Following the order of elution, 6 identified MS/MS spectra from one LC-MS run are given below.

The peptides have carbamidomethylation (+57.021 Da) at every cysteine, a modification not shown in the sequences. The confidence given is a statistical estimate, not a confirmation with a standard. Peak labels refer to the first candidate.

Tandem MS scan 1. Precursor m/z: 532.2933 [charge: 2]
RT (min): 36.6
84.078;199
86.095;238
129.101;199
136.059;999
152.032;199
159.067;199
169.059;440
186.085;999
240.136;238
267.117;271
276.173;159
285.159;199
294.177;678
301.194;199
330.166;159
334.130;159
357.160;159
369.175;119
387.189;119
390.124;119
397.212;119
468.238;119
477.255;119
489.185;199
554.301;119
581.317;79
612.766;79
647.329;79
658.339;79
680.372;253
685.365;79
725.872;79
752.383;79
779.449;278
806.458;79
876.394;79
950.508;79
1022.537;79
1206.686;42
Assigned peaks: imm L/I at 86.095, y1-H2O+ at 129.101, b2-NH3+ at 169.059, b2+ at 186.085, y2-H2O+ at 276.173, b3+ at 285.159, y2+ at 294.177, TID internal at 330.166, GTID internal at 387.189, y6+ at 680.372, b8-H2O+ at 752.383, y7+ at 779.449
Assignment: GQVVGTIDFK
Confidence: fairly high
Bond coverage: 4 of 9 | Neutral mass: 1062.572 Da

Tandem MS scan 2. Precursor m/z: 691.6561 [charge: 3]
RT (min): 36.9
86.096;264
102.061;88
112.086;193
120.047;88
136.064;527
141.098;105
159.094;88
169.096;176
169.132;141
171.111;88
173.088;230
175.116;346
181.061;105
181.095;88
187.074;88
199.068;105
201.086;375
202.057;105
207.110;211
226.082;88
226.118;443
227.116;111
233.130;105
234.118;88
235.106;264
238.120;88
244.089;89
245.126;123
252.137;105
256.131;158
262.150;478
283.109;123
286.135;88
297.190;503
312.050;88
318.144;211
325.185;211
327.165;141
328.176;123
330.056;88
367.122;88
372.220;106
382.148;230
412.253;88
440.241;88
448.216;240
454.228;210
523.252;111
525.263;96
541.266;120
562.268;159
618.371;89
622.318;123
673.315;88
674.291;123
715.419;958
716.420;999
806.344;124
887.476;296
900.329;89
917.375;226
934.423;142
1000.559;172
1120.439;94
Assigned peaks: imm L/I at 86.096, imm R-NH3 at 112.086, a2+ at 173.088, y1+ at 175.116, b2+ at 201.086, PAG internal at 226.118, y2-NH3+ at 245.126, y2+ at 262.150, GVE internal at 286.135, PAGV internal at 325.185, y4+ at 448.216, PAGVE internal at 454.228, PAGVES internal at 541.266, y5+ at 562.268, y6-H2O+ at 673.315, y6-NH3+ at 674.291, y7+ at 806.344, y8-NH3+ at 917.375, y8+ at 934.423, y10+ at 1120.439
Assignment: AELPAGVESVADQDENGESR
Confidence: fairly high
Bond coverage: 8 of 19 | Neutral mass: 2071.946 Da

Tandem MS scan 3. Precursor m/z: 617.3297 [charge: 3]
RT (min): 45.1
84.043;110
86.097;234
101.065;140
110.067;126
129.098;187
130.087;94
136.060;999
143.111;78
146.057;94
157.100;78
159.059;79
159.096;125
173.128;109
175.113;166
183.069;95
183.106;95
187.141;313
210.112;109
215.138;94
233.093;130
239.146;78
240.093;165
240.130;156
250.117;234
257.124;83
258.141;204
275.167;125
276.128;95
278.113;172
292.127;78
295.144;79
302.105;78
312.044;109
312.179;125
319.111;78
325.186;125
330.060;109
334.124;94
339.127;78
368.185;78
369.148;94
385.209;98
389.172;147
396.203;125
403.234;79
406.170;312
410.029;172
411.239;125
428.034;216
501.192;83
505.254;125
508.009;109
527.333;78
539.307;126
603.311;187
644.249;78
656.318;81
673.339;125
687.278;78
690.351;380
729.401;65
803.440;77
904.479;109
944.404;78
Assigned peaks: imm E-H2O at 84.043, imm L/I at 86.097, y1-NH3+ at 130.087, a2+ at 250.117, y2-NH3+ at 258.141, y2+ at 275.167, b2+ at 278.113, y3+ at 403.234, b3+ at 406.170, b4+ at 505.254, y5+ at 603.311, b6-H2O+ at 673.339, y6+ at 690.351, y7+ at 803.440, y8+ at 904.479
Assignment: NYQVSVVGVTISAEQQK
Confidence: high
Bond coverage: 9 of 16 | Neutral mass: 1848.967 Da

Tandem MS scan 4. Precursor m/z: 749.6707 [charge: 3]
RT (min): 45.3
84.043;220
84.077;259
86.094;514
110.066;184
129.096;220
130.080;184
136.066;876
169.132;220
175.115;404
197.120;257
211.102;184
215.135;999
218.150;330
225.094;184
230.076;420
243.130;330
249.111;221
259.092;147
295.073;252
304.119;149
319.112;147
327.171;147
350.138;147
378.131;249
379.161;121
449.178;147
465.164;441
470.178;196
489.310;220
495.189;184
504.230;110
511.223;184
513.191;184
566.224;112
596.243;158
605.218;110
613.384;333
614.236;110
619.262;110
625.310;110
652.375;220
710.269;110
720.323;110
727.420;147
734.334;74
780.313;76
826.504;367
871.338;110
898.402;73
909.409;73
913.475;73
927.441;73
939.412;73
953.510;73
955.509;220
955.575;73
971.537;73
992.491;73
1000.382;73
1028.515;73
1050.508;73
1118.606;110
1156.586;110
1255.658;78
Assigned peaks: imm L/I at 86.094, y1+ at 175.115, b2+ at 295.073, b4-H2O+ at 495.189, b4+ at 513.191, b5-H2O+ at 596.243, y5+ at 613.384, b5+ at 614.236, y6+ at 727.420, y7+ at 826.504, b7+ at 871.338, y8+ at 955.509, b8+ at 1000.382, y17++ at 1050.508, y9+ at 1118.606
Assignment: M(ox)M(ox)FATPCEEYEVNPVLER
Confidence: high
Bond coverage: 12 of 17 | Neutral mass: 2245.990 Da

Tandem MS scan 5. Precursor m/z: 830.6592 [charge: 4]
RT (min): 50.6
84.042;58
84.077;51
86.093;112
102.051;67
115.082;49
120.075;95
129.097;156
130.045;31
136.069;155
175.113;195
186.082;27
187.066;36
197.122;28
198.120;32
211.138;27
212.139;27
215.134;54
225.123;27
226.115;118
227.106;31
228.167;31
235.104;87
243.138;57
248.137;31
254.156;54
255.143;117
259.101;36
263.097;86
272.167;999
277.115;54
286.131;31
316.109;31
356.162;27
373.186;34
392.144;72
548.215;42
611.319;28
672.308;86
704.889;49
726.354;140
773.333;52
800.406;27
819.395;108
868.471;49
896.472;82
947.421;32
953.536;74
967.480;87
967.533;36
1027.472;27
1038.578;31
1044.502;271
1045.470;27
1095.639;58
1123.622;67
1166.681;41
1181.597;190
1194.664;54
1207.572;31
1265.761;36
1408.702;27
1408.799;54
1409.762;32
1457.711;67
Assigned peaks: y1+ at 175.113, b2-NH3+ at 211.138, EI-H2O internal at 225.123, b2+ at 228.167, EI internal at 243.138, y2-NH3+ at 255.143, y2+ at 272.167, PQF internal at 373.186, DFE internal at 392.144, PIRDE internal at 611.319, y6+ at 672.308, b13++ at 704.889, PIRDED internal at 726.354, y7+ at 819.395, y8+ at 947.421, b8+ at 953.536, y9-NH3+ at 1027.472, y9+ at 1044.502, a10+ at 1095.639, b10+ at 1123.622, b11+ at 1194.664, y10+ at 1207.572, b13+ at 1408.702
Assignment: VKPIRDEDGLAVDFEIEGEYPQFGNNDPR
Confidence: fairly high
Bond coverage: 12 of 28 | Neutral mass: 3318.608 Da

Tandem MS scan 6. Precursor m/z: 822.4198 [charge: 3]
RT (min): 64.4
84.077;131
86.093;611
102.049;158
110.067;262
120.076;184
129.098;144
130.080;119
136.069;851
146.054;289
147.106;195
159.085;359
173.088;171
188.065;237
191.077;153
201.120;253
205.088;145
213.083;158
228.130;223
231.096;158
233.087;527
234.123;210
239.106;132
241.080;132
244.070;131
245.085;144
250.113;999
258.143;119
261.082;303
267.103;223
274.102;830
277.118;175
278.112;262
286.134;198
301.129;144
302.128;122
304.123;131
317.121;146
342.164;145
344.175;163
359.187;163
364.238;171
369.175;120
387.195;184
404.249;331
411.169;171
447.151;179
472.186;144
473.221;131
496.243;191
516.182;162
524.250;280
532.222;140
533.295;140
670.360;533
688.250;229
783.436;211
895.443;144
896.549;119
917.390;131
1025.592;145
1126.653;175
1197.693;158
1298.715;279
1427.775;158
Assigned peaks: a2+ at 250.113, y5-H2O++ at 258.143, b2-NH3+ at 261.082, b2+ at 278.112, LLH internal at 364.238, TGDI internal at 387.195, y4+ at 404.249, HESG internal at 411.169, y5+ at 533.295, y6+ at 670.360, y7+ at 783.436, y8+ at 896.549, y9+ at 1025.592, y10+ at 1126.653, y11+ at 1197.693, y12+ at 1298.715, y13+ at 1427.775
Assignment: NYTGDILNFETATELLHESGIK
Confidence: high
Bond coverage: 11 of 21 | Neutral mass: 2464.238 Da

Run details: Phosphoproteomic-style LC-MS/MS runs of what is probably Klebsiella pneumoniae, with peptides enriched by hydroxy acid-modified metal oxide chromatography (HAMMOC). Runs include enriched samples, a precipitate fraction and a magA-labelled sample set, each in duplicate. Phosphopeptide enrichment by HAMMOC (hydroxy acid-modified metal oxide chromatography) followed by LC-MS/MS; some runs analyse a precipitate fraction. The protein sample was treated with trypsin for digestion.